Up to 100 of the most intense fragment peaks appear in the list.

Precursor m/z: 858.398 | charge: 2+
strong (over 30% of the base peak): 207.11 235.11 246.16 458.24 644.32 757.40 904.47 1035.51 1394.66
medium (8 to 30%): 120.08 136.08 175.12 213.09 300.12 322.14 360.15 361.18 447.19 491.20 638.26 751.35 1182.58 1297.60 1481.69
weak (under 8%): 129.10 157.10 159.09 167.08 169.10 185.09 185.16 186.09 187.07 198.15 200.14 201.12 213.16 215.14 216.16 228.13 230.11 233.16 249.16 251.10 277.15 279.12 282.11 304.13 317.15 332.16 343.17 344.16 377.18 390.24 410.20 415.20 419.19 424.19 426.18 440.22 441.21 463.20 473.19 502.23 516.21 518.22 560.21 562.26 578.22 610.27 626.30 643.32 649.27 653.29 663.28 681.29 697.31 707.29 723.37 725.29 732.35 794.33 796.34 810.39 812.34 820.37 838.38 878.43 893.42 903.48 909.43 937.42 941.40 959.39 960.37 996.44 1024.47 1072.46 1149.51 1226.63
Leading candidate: AYSPDFMFIWPN[Deamidated]AR
Confidence: secure
Elemental formula: C82H110N18O21S
Matched intensity: 82%
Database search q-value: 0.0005
Neutral mass: 1714.781 Da
Fragment assignments: imm. F (120.08) | imm. Y (136.08) | SP-CO internal (157.10) | imm. W (159.09) | SP-H2O internal (167.08) | y1 (175.12) | SP internal (185.09) | N[Deamidated]A internal (187.07) | a2 (207.11) | PD internal (213.09) | b2 (235.11) | y2 (246.16) | FM internal (279.12) | SPD-H2O internal (282.11) | SPD internal (300.12) | b3-H2O (304.13) | b3 (322.14) | y3-NH3 (344.16) | PDF internal (360.15) | y3 (361.18) | b4 (419.19) | y4-H2O (440.22) | y4-NH3 (441.21) | SPDF internal (447.19) | y4 (458.24) | PDFM internal (491.20) | b5-H2O (516.21) | PDFMF internal (638.26) | y5 (644.32) | a6 (653.29) | b6-H2O (663.28) | b6 (681.29) | y12-H2O^2+ (732.35) | PDFMFI internal (751.35) | y6 (757.40) | y7 (904.47) | b8 (959.39) | y8 (1035.51) | y9 (1182.58) | y10 (1297.60) | y11 (1394.66) | y12 (1481.69)

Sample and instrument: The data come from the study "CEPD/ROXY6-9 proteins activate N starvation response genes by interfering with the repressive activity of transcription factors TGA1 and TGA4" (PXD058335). Sample: Arabidopsis thaliana. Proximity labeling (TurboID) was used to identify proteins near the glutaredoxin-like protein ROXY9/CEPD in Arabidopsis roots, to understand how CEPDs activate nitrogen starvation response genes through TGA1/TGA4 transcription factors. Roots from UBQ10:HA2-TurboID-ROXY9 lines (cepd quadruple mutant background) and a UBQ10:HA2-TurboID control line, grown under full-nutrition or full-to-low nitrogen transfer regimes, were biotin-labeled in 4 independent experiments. Recorded for this sample: strain: Col-0; material: root; treatment: biotin 150 µM, 1 h; extract: streptavidin pull-down of biotinylated proteins. Cleavage enzyme: trypsin. Mass spectrometer: Q Exactive HF. Fragments with a clear isotope pattern were recalculated as singly charged ions.